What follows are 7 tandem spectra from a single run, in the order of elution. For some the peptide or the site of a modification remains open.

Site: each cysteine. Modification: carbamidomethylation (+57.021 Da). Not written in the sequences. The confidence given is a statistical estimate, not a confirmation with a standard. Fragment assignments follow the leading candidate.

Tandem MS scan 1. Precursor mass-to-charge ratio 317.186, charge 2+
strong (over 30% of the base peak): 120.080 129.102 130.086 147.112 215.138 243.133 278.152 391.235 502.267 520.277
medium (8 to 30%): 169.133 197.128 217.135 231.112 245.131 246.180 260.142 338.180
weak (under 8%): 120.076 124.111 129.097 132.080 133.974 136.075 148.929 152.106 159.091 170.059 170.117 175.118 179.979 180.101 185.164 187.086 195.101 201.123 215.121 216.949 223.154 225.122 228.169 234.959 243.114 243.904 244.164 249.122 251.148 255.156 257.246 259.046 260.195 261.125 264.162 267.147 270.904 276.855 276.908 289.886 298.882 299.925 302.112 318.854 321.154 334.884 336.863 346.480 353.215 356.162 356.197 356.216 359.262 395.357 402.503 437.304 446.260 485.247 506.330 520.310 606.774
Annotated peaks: no assignments
Match: unassigned
Precursor neutral mass: 632.357 Da

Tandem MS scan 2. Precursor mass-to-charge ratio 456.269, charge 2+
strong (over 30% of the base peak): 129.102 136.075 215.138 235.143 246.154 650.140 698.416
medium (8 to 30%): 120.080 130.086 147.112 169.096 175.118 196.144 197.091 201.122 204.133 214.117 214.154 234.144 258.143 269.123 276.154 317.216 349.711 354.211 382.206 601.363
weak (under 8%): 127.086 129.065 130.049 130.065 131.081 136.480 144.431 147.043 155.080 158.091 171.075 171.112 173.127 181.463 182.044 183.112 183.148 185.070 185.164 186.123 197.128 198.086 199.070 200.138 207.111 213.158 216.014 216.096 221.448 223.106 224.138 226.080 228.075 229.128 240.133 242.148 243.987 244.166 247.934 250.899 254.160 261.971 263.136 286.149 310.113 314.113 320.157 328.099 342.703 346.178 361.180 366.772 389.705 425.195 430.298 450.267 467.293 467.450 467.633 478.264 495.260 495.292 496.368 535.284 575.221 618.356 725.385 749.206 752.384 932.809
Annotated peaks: y1 at 147.112, y2 at 204.133, y3 at 317.216, y4 at 430.298, y6 at 601.363, y7 at 698.416, y7++ at 349.711, b2 at 214.117, y1-H2O at 129.102, y1-NH3 at 130.086, b2-NH3 at 197.091, a2 at 186.123
Match: VNPGNIIGK
P(correct): 95%
Runners-up: n/a
Intensity explained: 22% | Precursor neutral mass: 910.523 Da | Order not shown by the fragments: V1-N2, G4-N5

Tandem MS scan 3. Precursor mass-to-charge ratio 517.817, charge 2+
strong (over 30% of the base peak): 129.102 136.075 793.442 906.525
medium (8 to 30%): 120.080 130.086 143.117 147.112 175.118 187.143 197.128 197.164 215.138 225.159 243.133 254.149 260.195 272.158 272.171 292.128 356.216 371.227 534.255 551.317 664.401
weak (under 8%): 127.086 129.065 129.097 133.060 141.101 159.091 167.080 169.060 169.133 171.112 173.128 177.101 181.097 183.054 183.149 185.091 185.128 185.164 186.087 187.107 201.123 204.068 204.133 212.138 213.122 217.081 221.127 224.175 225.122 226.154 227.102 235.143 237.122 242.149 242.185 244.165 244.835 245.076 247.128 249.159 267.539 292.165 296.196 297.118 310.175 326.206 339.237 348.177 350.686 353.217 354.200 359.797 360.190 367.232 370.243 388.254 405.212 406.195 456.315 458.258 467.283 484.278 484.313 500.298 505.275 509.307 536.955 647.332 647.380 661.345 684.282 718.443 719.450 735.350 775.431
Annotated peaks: y1 at 147.112, y2 at 260.195, y7 at 793.442, y8 at 906.525, b2 at 242.185, b7 at 775.431, y1-H2O at 129.102, y1-NH3 at 130.086, b2-H2O at 224.175, b2-NH3 at 225.159, F immonium at 120.080
Match: KISLFDAIK
P(correct): 35%
Runners-up: n/a
Precursor neutral mass: 1033.619 Da

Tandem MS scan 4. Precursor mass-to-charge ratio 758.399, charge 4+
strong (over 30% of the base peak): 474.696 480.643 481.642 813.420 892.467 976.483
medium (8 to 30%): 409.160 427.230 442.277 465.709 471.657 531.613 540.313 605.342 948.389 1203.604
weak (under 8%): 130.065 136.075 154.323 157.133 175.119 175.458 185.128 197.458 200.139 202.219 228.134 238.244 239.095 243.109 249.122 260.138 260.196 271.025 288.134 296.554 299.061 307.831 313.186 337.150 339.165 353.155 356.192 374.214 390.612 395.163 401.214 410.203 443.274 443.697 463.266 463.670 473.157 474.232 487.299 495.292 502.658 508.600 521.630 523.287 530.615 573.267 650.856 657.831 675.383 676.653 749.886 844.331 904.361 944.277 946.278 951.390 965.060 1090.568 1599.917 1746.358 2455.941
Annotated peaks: no assignments
Match: no peptide assigned
Precursor neutral mass: 3029.567 Da

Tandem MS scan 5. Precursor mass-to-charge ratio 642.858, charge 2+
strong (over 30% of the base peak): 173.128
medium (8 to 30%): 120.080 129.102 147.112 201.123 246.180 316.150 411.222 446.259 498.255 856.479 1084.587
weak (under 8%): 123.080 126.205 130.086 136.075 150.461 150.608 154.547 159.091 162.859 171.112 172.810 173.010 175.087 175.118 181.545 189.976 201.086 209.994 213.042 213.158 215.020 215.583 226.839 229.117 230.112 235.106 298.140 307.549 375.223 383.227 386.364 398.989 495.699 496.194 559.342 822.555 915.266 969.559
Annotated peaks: no assignments
Match: unidentified
Precursor neutral mass: 1283.701 Da

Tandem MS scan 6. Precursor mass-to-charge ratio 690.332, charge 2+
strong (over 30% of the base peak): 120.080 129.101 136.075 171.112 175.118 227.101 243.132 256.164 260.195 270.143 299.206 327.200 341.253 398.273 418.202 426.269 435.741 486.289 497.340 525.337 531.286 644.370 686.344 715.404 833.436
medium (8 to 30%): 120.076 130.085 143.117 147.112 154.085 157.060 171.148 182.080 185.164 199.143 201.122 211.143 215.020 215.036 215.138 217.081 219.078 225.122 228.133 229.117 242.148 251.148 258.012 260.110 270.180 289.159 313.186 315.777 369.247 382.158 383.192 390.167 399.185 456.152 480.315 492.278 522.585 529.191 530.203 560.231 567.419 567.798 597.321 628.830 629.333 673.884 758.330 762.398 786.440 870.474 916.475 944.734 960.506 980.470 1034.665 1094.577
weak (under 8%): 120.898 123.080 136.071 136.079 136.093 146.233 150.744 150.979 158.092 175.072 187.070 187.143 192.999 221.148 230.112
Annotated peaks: no assignments
Match: no reliable match
Precursor neutral mass: 1378.649 Da

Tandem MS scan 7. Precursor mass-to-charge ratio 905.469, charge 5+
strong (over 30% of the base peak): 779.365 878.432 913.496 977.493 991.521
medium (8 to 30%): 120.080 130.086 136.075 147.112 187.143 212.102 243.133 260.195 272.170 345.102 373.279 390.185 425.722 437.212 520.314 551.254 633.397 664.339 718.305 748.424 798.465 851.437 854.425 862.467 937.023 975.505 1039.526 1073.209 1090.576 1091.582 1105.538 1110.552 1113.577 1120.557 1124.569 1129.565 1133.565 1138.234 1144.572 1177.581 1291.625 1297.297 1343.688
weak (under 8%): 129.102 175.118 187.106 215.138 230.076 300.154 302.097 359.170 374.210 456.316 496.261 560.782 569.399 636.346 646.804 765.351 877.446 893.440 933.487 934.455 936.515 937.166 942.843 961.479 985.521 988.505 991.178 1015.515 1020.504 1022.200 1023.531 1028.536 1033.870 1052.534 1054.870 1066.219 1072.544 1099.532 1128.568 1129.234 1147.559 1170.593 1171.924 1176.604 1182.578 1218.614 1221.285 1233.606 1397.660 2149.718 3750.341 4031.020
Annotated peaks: no assignments
Match: none found
Precursor neutral mass: 4522.309 Da

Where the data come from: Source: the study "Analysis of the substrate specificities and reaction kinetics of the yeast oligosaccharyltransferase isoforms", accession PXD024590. Organism of origin: Saccharomyces cerevisiae. Conditions of this sample: strain: BY4742 derivative; material: purified oligosaccharyltransferase complex; genotype: OST3 complex only (ost6 deletion, OST3 overexpression, OST4-1D4 tag); extract: tryptic peptides, EndoH deglycosylated. Proteolysis was carried out with trypsin. Spectra were acquired by HCD fragmentation; the instrument was Q Exactive.